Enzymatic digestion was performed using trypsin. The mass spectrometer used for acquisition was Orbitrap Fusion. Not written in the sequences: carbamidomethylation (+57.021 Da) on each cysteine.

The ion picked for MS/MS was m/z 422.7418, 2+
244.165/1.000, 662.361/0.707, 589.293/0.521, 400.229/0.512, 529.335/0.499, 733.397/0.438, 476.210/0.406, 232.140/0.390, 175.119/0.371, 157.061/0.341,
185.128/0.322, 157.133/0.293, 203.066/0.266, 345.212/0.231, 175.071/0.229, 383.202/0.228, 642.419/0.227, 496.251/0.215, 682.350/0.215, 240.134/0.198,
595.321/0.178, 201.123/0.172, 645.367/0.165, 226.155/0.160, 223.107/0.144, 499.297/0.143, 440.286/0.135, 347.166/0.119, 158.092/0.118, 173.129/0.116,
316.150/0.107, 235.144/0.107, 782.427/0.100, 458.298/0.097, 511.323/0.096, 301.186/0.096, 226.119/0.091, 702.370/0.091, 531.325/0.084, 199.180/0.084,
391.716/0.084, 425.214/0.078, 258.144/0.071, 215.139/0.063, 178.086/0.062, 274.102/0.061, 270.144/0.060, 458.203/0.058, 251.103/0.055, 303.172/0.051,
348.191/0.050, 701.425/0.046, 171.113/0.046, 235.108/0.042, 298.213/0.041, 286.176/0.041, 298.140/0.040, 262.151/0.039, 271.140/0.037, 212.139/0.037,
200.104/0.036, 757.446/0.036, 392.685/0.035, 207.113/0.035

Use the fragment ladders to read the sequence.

Precursor (2+) at m/z 422.7418: neutral mass 843.469 Da.

The y series goes from the C-terminus, and its starting value is water plus a proton (19.018):
y2 244.165: +225.147 = possibly K + P (order not shown)
y3 345.212: +101.047 = T
y4 458.298: +113.086 = L/I
y5 529.335: +71.037 = A
y6 642.419: +113.084 = L/I
y7 757.446: +115.027 = D
From the final y ion to the full peptide (MH+): 87.03 = S

b series, N-terminal residue first, counted from a proton (1.007):
b2 203.066: +202.059 = possibly A + M, or D + S (order not shown)
b3 316.150: +113.084 = L/I

These singly charged ions give only part of the sequence: SDLALT<gap 225.147>. Leu and Ile weigh the same, so both are written L.

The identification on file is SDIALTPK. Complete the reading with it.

The gap of 225.147 is PK, calculated 225.148.
The peptide's calculated mass is 843.470 Da.

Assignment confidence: 0.99
Interpreted peaks:
  175.071 a(2)
  203.066 b(2)
  226.155 y(2)-H2O
  244.165 y(2)
  286.176 internal ALT
  298.140 b(3)-H2O
  298.213 internal IAL
  316.150 b(3)
  345.212 y(3)
  440.286 y(4)-H2O
  458.298 y(4)
  511.323 y(5)-H2O
  529.335 y(5)
  642.419 y(6)
  757.446 y(7)